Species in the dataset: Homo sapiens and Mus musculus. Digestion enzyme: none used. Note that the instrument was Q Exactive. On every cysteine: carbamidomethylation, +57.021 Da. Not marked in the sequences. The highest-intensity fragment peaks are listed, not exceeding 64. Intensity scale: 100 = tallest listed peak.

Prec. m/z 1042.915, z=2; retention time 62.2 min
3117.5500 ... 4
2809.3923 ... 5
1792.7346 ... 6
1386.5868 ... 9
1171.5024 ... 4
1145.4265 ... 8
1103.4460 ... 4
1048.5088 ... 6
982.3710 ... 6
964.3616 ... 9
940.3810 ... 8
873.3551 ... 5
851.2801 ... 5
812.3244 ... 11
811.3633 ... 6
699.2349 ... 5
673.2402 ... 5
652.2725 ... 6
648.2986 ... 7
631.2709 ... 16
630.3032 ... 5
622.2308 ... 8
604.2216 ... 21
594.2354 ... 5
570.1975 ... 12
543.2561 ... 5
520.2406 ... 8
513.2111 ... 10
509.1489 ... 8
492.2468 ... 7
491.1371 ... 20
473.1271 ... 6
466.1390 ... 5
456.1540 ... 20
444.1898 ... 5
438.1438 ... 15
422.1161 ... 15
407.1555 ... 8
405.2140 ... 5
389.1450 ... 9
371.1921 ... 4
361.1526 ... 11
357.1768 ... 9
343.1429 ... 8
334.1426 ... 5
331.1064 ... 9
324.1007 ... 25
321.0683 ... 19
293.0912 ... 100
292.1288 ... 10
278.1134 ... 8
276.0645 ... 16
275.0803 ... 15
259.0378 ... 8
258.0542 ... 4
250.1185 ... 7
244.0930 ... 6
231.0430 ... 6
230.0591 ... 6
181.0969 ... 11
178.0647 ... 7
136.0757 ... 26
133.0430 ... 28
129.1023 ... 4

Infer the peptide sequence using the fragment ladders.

The precursor ion (m/z 1042.915, charge 2+) has a neutral mass of 2083.815 Da.

The y series goes from the C-terminus, and its starting value is water plus a proton (19.018):
y2 293.0912: +274.0734 = a gap consistent with C(+57.02) + N
y3 456.1540: +163.0628 = Y
y4 570.1975: +114.0435 = N
y5 699.2349: +129.0374 = E
y6 812.3244: +113.0895 = L/I
y7 940.3810: +128.0566 = Q
y8 1103.4460: +163.0650 = Y
Difference between MH+ and the last y ion: 981.38 = a gap (residues unknown)

b ions in order from the N-terminus, measured from a proton (1.007):
b2 321.0683: +320.0610 = a gap consistent with C(+57.02) + C(+57.02)
b3 422.1161: +101.0478 = T
b4 509.1489: +87.0328 = S
b5 622.2308: +113.0819 = L/I
b(n) 982.3710: +360.1402 = a gap (residues unknown)
b(n) 1386.5868: +404.2158 = a gap (residues unknown)
b(n) 1792.7346: +406.1478 = a gap (residues unknown)
Between the last b ion and the whole peptide (MH+ - H2O): 274.08 = a gap consistent with C(+57.02) + N

Partial sequence: [gap 320.0610]TSL[gap 360.1402]YQLENY[gap 274.0734]. Each L may be isoleucine.

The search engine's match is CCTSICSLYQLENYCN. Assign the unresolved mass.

Gap 320.0610 -> C[Carbamidomethyl]C[Carbamidomethyl] (320.061)
Gap 360.1402 -> C[Carbamidomethyl]SL (360.147)
Gap 274.0734 -> C[Carbamidomethyl]N (274.074)
Calculated mass 2083.811 Da; observed 2083.815 Da.

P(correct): 0.99
Matched peaks:
293.0912,y2
133.0430,a1
136.0757,Y immonium
324.1007,internal YC
604.2216,b5-H2O
456.1540,y3
491.1371,b4-H2O
321.0683,b2
276.0645,y2-NH3
275.0803,y2-H2O
438.1438,y3-H2O
422.1161,b3
570.1975,y4
812.3244,y6
361.1526,internal SIC
292.1288,internal YQ
357.1768,internal LEN
964.3616,b8-H2O
1386.5868,b11
389.1450,internal ENY-H2O
343.1429,internal SIC-H2O
407.1555,internal ENY
622.2308,b5
278.1134,internal NY
520.2406,internal LENY
509.1489,b4
940.3810,y7
250.1185,internal NY-CO
492.2468,internal SLYQ
982.3710,b8
244.0930,internal EN
1792.7346,b14
699.2349,y5
594.2354,a5
851.2801,b7-H2O
405.2140,internal LYQ
1103.4460,y8
371.1921,internal QLE